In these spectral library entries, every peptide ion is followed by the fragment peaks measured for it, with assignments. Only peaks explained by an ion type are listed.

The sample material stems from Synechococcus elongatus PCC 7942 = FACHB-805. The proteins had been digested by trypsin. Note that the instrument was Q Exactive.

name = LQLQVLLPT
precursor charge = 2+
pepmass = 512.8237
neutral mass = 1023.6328
mz | Abund | ion
---: | ---: | ---:
101.07 | 85 | imm. Q
199.11 | 73 | y2-H2O
199.18 | 48 | int. LL-CO
211.14 | 46 | int. LP
213.16 | 67 | int. VL
217.12 | 999 | y2
225.12 | 49 | b2-NH3
227.18 | 61 | int. LL
228.13 | 66 | int. QV
242.15 | 400 | b2
341.22 | 190 | int. LQV
355.23 | 119 | b3
370.21 | 46 | int. QLQ
454.30 | 66 | int. LQVL
483.29 | 72 | b4
582.36 | 72 | b5
ID confidence: 99%

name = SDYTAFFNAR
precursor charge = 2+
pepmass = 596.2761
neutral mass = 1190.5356
mz | Abund | ion
---: | ---: | ---:
112.09 | 34 | imm. R-NH3
120.08 | 290 | imm. F
136.08 | 999 | imm. Y
158.09 | 52 | y1-NH3
173.09 | 45 | int. TA
175.07 | 77 | a2
175.12 | 142 | y1
203.07 | 114 | b2
229.13 | 32 | y2-NH3
237.12 | 60 | int. YT-CO
246.16 | 31 | y2
247.11 | 81 | int. YT-H2O
265.12 | 43 | int. YT
343.17 | 55 | y3-NH3
360.20 | 49 | y3
366.13 | 34 | b3
449.17 | 48 | b4-H2O
507.27 | 145 | y4
654.34 | 247 | y5
725.37 | 268 | y6
826.42 | 195 | y7
989.48 | 63 | y8
ID confidence: 99%

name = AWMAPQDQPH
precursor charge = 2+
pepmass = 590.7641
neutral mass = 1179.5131
mz | Abund | ion
---: | ---: | ---:
101.07 | 72 | imm. Q
104.05 | 117 | imm. M
110.07 | 167 | imm. H
156.08 | 242 | y1
159.09 | 137 | imm. W
226.12 | 185 | int. PQ
230.13 | 412 | a2
235.12 | 180 | y2-H2O
253.13 | 388 | y2
258.12 | 999 | b2
341.15 | 162 | int. PQD
361.17 | 102 | y6^2
363.18 | 45 | y3-H2O
364.16 | 133 | y3-NH3
389.16 | 128 | b3
469.20 | 256 | int. PQDQ
496.22 | 75 | y4
721.32 | 339 | y6
792.36 | 71 | y7
ID confidence: 99%

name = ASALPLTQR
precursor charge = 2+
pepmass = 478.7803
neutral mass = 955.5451
mz | Abund | ion
---: | ---: | ---:
101.07 | 17 | imm. Q
131.08 | 68 | a2
141.07 | 156 | b2-H2O
158.09 | 40 | y1-NH3
159.08 | 106 | b2
175.12 | 188 | y1
183.15 | 94 | int. LP-CO
211.14 | 48 | int. LP
212.10 | 749 | b3-H2O
230.11 | 258 | b3
286.15 | 25 | y2-NH3
307.68 | 129 | y5^2
312.19 | 31 | int. PLT
387.20 | 37 | y3-NH3
404.23 | 92 | y3
517.31 | 97 | y4
597.33 | 66 | y5-NH3
614.36 | 999 | y5
727.45 | 55 | y6
798.48 | 58 | y7
ID confidence: 99%

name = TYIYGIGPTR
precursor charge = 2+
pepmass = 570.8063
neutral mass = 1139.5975
mz | Abund | ion
---: | ---: | ---:
136.08 | 315 | imm. Y
143.12 | 38 | int. GI-CO
155.08 | 38 | int. GP
171.11 | 32 | int. GI
175.12 | 154 | y1
237.12 | 999 | a2
265.12 | 403 | b2
334.17 | 28 | int. IYG
356.19 | 53 | y3-NH3
413.21 | 118 | y4-NH3
430.24 | 143 | y4
543.32 | 40 | y5
600.35 | 297 | y6
763.41 | 450 | y7
876.49 | 276 | y8
ID confidence: 99%

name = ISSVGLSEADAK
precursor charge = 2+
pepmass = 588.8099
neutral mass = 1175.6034
mz | Abund | ion
---: | ---: | ---:
102.06 | 209 | imm. E
129.10 | 636 | y1-H2O
130.09 | 143 | y1-NH3
147.11 | 249 | y1
159.11 | 579 | int. SV-CO
173.13 | 644 | a2
183.11 | 410 | b2-H2O
187.11 | 185 | int. SV
189.09 | 218 | int. SE-CO
201.12 | 456 | b2
217.08 | 252 | int. SE
218.15 | 562 | y2
226.12 | 156 | int. SVG-H2O
244.13 | 189 | int. SVG
270.14 | 751 | b3-H2O
333.18 | 286 | y3
403.15 | 133 | int. SEAD
404.21 | 393 | y4
533.26 | 141 | y5
620.29 | 556 | y6
733.37 | 193 | y7
790.39 | 999 | y8
889.46 | 166 | y9
976.49 | 300 | y10
1063.52 | 317 | y11
ID confidence: 99%